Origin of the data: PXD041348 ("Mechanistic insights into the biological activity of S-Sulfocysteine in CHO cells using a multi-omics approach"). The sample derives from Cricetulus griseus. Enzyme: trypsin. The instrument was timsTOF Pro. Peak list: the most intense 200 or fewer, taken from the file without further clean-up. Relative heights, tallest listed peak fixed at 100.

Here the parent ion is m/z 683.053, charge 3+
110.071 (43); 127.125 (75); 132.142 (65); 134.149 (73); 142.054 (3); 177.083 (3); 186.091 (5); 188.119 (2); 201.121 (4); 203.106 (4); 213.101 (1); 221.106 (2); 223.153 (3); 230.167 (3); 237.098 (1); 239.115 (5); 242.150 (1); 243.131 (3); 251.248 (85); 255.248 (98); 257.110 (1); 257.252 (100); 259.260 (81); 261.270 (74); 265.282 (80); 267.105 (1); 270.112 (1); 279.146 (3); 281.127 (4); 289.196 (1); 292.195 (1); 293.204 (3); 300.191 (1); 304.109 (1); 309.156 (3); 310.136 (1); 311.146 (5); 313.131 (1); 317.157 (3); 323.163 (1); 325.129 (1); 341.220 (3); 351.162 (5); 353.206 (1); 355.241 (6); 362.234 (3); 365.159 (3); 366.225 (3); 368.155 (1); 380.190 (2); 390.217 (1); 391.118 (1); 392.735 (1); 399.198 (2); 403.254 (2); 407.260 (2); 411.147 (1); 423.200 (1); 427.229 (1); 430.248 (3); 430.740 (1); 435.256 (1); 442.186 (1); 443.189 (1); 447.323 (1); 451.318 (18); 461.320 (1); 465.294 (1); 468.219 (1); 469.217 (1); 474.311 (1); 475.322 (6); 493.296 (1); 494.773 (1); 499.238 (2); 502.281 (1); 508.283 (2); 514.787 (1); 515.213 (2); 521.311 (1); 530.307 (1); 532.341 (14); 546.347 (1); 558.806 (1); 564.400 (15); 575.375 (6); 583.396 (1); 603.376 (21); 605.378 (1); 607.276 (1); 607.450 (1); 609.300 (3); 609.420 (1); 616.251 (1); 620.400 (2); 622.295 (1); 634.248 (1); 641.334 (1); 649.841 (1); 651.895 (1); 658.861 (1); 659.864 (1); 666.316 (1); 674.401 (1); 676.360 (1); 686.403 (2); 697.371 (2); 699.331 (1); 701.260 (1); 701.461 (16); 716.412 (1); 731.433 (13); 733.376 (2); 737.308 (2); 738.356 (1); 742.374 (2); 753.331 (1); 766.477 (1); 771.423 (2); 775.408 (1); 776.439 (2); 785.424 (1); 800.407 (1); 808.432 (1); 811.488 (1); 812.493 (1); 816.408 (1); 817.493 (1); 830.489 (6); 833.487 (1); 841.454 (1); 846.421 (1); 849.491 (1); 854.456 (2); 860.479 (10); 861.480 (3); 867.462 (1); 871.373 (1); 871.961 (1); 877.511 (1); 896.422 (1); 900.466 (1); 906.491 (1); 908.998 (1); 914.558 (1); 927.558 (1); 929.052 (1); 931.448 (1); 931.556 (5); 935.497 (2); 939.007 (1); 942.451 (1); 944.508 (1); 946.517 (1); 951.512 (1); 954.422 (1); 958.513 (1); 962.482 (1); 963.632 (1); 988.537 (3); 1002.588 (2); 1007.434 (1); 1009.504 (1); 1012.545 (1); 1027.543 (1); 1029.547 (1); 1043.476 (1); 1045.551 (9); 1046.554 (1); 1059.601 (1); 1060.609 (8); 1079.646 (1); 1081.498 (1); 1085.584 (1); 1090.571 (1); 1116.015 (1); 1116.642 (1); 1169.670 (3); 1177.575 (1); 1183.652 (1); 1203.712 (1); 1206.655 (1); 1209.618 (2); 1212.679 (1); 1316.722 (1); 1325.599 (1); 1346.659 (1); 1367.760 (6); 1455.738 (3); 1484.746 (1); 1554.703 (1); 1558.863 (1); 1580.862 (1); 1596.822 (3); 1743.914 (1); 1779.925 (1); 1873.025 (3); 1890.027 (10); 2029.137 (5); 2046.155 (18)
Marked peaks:
ion	m/z
y_1	451.318
y_2	564.400
y_3	701.461
y_5	931.556
y_6	1002.588
y_7	1059.601
y_7²⁺	530.307
y_9	1316.722
y_9²⁺	658.861
b_1	362.234
b_2	475.322
b_3	532.341
b_4	603.376
b_5	731.433
b_6	860.479
b_7	988.537
b_8	1045.551
b_12²⁺	742.374
b_13	1596.822
y_4-H2O	812.493
y_8-H2O	1169.670
b_8-H2O	1027.543
b_12-H2O²⁺	733.376
a_2	447.323
internal LGA	242.150
internal TEH	368.155
internal EHI	380.190
internal QEQG	443.189
imm. H	110.071
reporter ion	127.125
reporter ion	132.142
reporter ion	134.149
b_6+i	861.480
b_8+i	1046.554
Interpretation: [+304.2071]-GLGAQEQGATEHIK[+304.2071] [99%]
Intensity explained: 35%
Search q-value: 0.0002